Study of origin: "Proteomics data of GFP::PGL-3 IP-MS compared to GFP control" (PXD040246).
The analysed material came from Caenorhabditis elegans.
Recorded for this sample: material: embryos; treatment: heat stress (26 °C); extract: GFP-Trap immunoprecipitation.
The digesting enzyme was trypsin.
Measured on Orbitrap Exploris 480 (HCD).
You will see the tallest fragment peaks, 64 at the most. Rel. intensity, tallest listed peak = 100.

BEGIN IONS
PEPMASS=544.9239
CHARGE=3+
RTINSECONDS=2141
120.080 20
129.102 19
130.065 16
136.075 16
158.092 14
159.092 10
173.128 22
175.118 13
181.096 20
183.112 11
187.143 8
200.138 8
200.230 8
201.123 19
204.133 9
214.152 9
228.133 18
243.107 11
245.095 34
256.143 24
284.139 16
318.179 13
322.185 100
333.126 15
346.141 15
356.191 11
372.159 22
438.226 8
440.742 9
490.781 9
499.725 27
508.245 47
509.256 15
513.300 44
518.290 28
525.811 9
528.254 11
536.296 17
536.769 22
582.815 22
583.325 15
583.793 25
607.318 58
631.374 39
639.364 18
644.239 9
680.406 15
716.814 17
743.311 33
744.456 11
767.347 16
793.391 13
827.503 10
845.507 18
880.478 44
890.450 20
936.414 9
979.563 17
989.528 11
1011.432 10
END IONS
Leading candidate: VTSGHGGM[Oxidation]PWVADFR, probability 99%
Elemental formula: C72H105N21O21S; Explained intensity: 37%; Backbone bonds with an ion: 8 of 14; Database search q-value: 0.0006; Protein: Peptidase M20 dimerisation domain-containing protein (CELE_Y71H2AM.11, Q9BL46)
What each peak is:
imm(F)	120.08
y1-17	158.09
imm(W)	159.09
a2	173.13
y1	175.12
b2-18	183.11
b2	201.12
y2	322.19
b8(2+)	372.16
y4	508.25
y5	607.32
y13(2+)	716.81
b8	743.31
y14(2+)	767.35
y6	793.39
y7	890.45